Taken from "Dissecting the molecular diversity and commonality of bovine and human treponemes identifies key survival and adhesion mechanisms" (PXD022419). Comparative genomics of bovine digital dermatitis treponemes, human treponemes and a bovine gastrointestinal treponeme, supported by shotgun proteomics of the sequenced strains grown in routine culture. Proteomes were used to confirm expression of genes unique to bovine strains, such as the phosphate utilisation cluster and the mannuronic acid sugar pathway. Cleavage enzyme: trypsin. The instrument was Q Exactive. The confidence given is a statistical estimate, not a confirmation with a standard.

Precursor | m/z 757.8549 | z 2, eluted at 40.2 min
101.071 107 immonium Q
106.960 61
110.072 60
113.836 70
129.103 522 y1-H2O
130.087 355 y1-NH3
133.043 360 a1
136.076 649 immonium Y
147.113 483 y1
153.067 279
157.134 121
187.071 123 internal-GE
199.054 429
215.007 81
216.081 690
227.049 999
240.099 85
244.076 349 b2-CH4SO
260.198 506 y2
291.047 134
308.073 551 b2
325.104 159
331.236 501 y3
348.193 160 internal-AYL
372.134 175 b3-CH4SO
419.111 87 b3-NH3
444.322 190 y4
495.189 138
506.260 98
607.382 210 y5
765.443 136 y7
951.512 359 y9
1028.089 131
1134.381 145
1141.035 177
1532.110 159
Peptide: C[Carbamidomethyl]M[Oxidation]QQGESAYLALK, 0.99
Modified residues: carbamidomethylation on C1 and oxidation on M2
Precursor error: +3.1 ppm
Intensity explained: 59%
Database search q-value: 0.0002
Protein match: Metalloprotease TldD/E C-terminal domain-containing protein (FUT82_12650, A0A0B7GWA9)
Precursor neutral mass: 1513.695 Da
Order not fixed by the main ion series: C1-M2, G5-E6, S7-A8